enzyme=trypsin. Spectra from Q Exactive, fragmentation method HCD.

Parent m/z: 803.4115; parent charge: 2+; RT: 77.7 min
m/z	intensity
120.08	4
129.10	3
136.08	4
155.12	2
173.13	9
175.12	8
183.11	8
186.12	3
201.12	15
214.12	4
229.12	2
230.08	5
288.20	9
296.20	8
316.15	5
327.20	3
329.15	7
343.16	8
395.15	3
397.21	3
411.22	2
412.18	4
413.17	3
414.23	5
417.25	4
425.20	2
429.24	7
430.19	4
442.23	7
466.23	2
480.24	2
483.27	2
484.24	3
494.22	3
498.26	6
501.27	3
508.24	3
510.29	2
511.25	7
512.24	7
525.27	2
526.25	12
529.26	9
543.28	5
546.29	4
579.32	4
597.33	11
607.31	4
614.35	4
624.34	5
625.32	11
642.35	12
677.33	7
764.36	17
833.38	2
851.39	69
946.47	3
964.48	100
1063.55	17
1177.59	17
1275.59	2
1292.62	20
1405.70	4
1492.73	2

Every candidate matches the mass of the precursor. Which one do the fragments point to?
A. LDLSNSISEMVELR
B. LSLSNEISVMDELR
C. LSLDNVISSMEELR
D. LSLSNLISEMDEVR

C, peptide LSLDNVISSMEELR.

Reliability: 0.99
Fragment matches:
964.48,y(8)
851.39,y(7)
1292.62,y(11)
764.36,y(6)
1063.55,y(9)
1177.59,y(10)
201.12,b(2)
526.25,b(5)-17
642.35,b(6)
625.32,b(6)-17
288.20,y(2)
529.26,y(4)-17
173.13,a(2)
343.16,int(LDN)
296.20,b(3)-18
175.12,y(1)
183.11,b(2)-18
429.24,b(4)
677.33,y(5)
442.23,int(LDNV)
329.15,int(DNV)
624.34,b(6)-18
543.28,b(5)
316.15,int(SLD)
230.08,int(DN)
414.23,int(NVIS)
614.35,a(6)
417.25,y(3)
430.19,int(SLDN)
1405.70,y(12)
546.29,y(4)
214.12,int(NV)
946.47,y(8)-18
186.12,int(NV-28)
327.20,int(NVI)
1492.73,y(13)
411.22,b(4)-18
229.12,int(LD)
525.27,b(5)-18
833.38,y(7)-18
1275.59,y(11)-17